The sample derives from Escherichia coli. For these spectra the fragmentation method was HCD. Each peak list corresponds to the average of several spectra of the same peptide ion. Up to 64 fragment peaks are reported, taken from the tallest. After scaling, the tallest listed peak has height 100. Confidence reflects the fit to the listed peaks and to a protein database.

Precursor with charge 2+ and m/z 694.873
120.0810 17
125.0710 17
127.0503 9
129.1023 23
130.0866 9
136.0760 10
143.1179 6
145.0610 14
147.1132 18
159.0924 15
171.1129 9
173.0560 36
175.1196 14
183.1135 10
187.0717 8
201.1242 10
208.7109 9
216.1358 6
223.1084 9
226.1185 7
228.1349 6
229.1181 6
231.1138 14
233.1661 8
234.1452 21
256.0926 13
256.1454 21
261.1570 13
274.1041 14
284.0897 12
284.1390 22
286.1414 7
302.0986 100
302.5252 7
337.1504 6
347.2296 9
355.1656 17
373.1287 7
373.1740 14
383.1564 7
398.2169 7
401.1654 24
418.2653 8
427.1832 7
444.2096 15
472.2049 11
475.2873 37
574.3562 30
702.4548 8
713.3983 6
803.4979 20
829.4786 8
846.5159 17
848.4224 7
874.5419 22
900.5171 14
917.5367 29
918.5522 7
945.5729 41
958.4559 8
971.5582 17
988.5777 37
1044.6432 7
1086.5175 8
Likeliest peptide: NGE[Carboxy]VAATKVGALSK
Confidence: secure
Modifications: carboxylation on E3 | Molecular formula: C58H101N17O22 | Theoretical neutral mass: 1387.7307 Da | Backbone bonds with an ion: 11 of 13 | From protein: Thioredoxin 1 (trxA, P0AA25) | Order not shown by the fragments: N1-E3
Fragment matches: 147.1132 [y1], 234.1452 [y2], 347.2296 [y3], 418.2653 [y4], 475.2873 [y5], 574.3562 [y6], 702.4548 [y7], 803.4979 [y8], 874.5419 [y9], 945.5729 [y10], 1044.6432 [y11], 129.1023 [y1-18], 130.0866 [y1-17], 216.1358 [y2-18], 228.1349 [internal-VGA], 401.1654 [internal-GE[Carboxy]VA]